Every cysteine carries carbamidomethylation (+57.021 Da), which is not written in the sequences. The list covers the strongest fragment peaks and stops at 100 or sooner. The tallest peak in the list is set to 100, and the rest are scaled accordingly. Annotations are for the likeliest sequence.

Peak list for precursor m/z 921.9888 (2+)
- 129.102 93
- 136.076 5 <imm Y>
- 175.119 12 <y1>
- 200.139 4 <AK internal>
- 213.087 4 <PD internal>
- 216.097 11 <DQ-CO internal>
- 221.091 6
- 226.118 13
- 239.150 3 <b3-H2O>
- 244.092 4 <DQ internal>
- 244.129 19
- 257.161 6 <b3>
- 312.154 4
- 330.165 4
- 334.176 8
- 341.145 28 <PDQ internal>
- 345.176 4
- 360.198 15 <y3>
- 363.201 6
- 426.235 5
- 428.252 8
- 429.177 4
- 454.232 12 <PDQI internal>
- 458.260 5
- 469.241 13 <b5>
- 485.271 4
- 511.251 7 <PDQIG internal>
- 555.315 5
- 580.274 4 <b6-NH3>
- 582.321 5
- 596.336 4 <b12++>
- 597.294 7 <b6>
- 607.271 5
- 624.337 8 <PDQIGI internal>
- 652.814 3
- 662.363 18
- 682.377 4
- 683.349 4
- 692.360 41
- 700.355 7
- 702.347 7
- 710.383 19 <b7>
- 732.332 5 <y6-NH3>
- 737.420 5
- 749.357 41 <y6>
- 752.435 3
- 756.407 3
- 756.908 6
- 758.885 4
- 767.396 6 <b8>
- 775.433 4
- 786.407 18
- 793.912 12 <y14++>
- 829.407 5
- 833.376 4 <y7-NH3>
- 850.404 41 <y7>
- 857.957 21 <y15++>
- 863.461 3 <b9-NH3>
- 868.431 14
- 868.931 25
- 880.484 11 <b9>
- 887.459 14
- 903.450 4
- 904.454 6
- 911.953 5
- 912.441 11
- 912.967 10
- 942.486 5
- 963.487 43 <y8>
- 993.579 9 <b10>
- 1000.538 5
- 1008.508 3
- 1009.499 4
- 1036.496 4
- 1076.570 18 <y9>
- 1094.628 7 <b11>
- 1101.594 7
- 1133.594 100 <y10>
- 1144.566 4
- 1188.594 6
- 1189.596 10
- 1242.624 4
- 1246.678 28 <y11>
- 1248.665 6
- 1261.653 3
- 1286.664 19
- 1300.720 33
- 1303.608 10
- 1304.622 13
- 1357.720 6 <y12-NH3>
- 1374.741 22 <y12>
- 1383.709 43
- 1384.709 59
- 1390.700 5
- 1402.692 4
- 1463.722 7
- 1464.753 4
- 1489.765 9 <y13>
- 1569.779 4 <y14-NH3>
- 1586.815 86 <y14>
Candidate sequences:
1. GAKPDQIGIITPYEGQR, secure, 99%
Monoisotopic mass: 1841.9636 Da | Cleavages seen: 13 of 16 | Protein: Regulator of nonsense transcripts 1 (UPF1, Q92900) | Neutral mass: 1841.963 Da | Residues whose order the peaks leave open: G1-A2, Y13-E14, G15-Q16

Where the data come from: organism=Homo sapiens. Experimental condition: run type: fraction series; strain: Hep3B; material: cells; health: hepatocellular carcinoma; method: Q Exactive, data-dependent LC-MS/MS; fraction: fraction 3. Fragmentation used: HCD.